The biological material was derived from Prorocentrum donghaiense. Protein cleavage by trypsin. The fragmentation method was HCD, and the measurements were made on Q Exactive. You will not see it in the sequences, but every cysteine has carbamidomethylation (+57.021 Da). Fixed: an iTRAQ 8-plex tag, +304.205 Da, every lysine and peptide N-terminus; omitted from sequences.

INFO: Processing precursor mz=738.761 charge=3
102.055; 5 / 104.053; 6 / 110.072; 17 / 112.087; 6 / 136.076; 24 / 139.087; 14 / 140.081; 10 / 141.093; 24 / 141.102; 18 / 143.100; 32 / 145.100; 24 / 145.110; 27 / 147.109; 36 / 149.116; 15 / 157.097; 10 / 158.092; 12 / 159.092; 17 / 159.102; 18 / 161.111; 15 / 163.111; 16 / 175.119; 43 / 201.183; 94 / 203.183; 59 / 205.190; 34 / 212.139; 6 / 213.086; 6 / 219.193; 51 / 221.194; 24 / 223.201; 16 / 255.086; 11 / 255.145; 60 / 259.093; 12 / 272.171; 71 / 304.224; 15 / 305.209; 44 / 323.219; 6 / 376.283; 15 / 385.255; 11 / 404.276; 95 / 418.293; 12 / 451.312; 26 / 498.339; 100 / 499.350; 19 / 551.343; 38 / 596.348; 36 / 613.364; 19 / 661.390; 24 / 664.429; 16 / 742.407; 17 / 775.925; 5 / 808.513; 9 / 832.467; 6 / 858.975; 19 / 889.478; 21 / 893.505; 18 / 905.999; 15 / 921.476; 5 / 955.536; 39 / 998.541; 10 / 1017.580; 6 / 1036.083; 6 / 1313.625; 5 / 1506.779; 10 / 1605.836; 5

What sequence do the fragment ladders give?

For precursor m/z 738.761 and charge 3+: neutral mass 2213.261 Da.

y ions, from the C-terminus, starting at water plus a proton (19.018):
y1 175.119: +156.101 = R
y2 272.171: +97.052 = P
y3 385.255: +113.084 = L/I
y4 498.339: +113.084 = L/I
y5 613.364: +115.025 = D
y6 742.407: +129.043 = E
y7 889.478: +147.071 = F
Gap from the last y ion to MH+: 1324.79 = an open gap

b series, N-terminal end first, starting from the mass of a proton (1.007):
b1 404.276: +403.269 = V with the terminal +304.21
b2 551.343: +147.067 = F
b3 664.429: +113.086 = L/I
b5 893.505: +229.076 = a gap, perhaps D + N

Joining the ladders at b 893.505 and y 889.478: 432.29 = K(+304.21)

Putting the steps together: VFL[229.076 Da]KFEDLLPR. This is not a full sequence. Read L as L or I.

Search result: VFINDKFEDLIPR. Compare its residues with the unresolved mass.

The gap of 229.076 is ND, calculated 229.070.
Peptide mass: 2213.267 Da (calculated).

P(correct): 99%
What each peak is:
175.119  y1
272.171  y2
385.255  y3
498.339  y4
613.364  y5
742.407  y6
889.478  y7
661.390  y8^2
775.925  y10^2
832.467  y11^2
905.999  y12^2
404.276  b1
551.343  b2
664.429  b3
893.505  b5
858.975  b9^2
158.092  y1-NH3
255.145  y2-NH3
376.283  a1
102.055  imm E
112.087  imm R-NH3
305.209  whole tag